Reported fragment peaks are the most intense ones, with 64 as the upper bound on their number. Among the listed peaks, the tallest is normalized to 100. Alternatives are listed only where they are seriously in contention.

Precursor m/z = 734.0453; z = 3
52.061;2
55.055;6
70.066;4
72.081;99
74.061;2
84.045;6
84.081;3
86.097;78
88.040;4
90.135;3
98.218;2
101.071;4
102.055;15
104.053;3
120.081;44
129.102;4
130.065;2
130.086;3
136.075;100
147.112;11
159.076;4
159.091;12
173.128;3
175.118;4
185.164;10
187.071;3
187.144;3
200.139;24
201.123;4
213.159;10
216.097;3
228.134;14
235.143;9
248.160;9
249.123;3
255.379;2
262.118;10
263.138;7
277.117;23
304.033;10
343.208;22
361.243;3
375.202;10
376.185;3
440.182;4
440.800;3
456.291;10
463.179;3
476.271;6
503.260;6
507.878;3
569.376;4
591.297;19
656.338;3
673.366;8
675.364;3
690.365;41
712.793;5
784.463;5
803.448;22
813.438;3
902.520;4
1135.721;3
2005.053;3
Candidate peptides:
#1 NLFQGLGEFEYVLVDDITK [secure]
Calculated mass: 2199.1100 Da | Explained intensity: 81% | From protein: D-lactaldehyde dehydrogenase (CNAG_02182, J9VN11) | Protein positions: 49-67 | Precursor neutral mass: 2199.114 Da
Fragment assignments: 72.081 Imm-V, 74.061 y1^2+, 84.045 Imm-E-H2O, 84.081 Imm-K-NH3, 86.097 Imm-L/I, 88.040 Imm-D, 101.071 Imm-Q, 102.055 Imm-E, 120.081 Imm-F, 129.102 y1-H2O, 130.086 y1-NH3, 136.075 Imm-Y, 147.112 y1, 159.076 internal-GE-CO, 185.164 internal-VL-CO, 187.071 internal-GE, 200.139 a2, 213.159 internal-VL, 228.134 b2, 235.143 internal-YV-CO, 248.160 y2, 249.123 internal-EF-CO, 263.138 internal-YV, 277.117 internal-EF, 361.243 y3, 375.202 b3, 440.182 internal-FEY, 463.179 internal-GEFE, 476.271 y4, 503.260 b4, 591.297 y5, 656.338 b6-NH3, 673.366 b6, 690.365 y6, 803.448 y7, 902.520 y8

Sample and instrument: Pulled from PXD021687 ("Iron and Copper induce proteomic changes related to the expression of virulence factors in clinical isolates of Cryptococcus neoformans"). Origin (species): Cryptococcus neoformans VNI. Sample details: strain: clinical isolate 2807 (VNI); material: cytoplasmic protein extract of yeast cells; medium: minimal medium. Protease for the digest: trypsin. Measurements were performed with Q Exactive HF as the instrument.